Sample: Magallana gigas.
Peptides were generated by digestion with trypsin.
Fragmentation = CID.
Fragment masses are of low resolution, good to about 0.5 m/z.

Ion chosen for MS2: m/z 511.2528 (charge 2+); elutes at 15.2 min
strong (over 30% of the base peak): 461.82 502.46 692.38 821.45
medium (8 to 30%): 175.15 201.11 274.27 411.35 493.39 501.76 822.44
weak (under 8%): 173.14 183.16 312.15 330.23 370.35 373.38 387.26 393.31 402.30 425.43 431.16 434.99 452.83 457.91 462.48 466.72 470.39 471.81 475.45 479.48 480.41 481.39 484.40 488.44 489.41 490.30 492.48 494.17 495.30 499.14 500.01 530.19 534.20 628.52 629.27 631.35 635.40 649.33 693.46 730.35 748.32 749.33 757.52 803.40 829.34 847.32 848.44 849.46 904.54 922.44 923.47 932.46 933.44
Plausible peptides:
#1 VTEGM[Oxidation]DVVR | 0.99
Chemical formula: C41H72N12O16S | Precursor mass error: +0.1 ppm | Bond coverage: 8 of 8 | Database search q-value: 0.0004 | Observed mass: 1020.491 Da
Ions assigned:
175.15 → y1
274.27 → y2
373.38 → y3
488.44 → y4
635.40 → y5
692.38 → y6
821.45 → y7
411.35 → y7(2+)
922.44 → y8
461.82 → y8(2+)
201.11 → b2
387.26 → b4
649.33 → b6
748.32 → b7
847.32 → b8
803.40 → y7-H2O
183.16 → b2-H2O
312.15 → b3-H2O
730.35 → b7-H2O
829.34 → b8-H2O
173.14 → a2
502.46 → precursor-H2O(2+)
489.41 → y4 M+1
693.46 → y6 M+1
749.33 → b7 M+1
822.44 → y7 M+1
848.44 → b8 M+1
923.47 → y8 M+1